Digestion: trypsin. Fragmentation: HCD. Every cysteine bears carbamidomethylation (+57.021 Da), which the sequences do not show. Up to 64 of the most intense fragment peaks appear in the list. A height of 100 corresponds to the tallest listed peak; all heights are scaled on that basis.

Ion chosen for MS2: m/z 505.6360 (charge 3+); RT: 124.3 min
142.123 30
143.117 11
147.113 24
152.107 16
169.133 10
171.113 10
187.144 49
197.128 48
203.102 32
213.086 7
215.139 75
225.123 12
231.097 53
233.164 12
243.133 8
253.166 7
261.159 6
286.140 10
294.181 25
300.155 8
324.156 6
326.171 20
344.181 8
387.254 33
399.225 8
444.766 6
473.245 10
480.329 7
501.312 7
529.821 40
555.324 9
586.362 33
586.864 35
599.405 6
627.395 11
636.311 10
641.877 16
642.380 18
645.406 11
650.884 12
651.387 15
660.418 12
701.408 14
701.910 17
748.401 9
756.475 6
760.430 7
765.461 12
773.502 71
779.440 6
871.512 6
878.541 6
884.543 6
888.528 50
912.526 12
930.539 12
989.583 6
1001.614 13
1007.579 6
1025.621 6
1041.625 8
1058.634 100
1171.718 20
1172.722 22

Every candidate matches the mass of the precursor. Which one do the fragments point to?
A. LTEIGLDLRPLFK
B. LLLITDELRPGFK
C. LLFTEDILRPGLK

Answer A: LTEIGLDLRPLFK. Matched b and y ions: 17 for A, 3 for B and 2 for C.

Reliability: 99%
Peak assignments: 143.117: int IG-CO, 147.113: y1, 171.113: int IG, 187.144: a2, 197.128: b2-H2O, 203.102: int TE-CO, 213.086: int TE-H2O, 215.139: b2, 225.123: int EI-H2O, 231.097: int TE, 233.164: int LF-CO, 243.133: int EI, 261.159: int LF, 286.140: int GLD, 294.181: y2, 300.155: int EIG, 326.171: b3-H2O, 344.181: b3, 387.254: y6 2+, 399.225: int IGLD, 444.766: y7 2+, 480.329: int LRPL, 501.312: y8 2+, 529.821: y9 2+, 586.362: y10 2+, 586.864: y10 2+ 13C, 641.877: y11-H2O 2+, 642.380: y11-H2O 2+ 13C, 650.884: y11 2+, 651.387: y11 2+ 13C, 660.418: y5, 701.408: y12 2+, 701.910: y12 2+ 13C, 756.475: y6-NH3, 773.502: y6, 888.528: y7, 1001.614: y8, 1058.634: y9, 1171.718: y10, 1172.722: y10 13C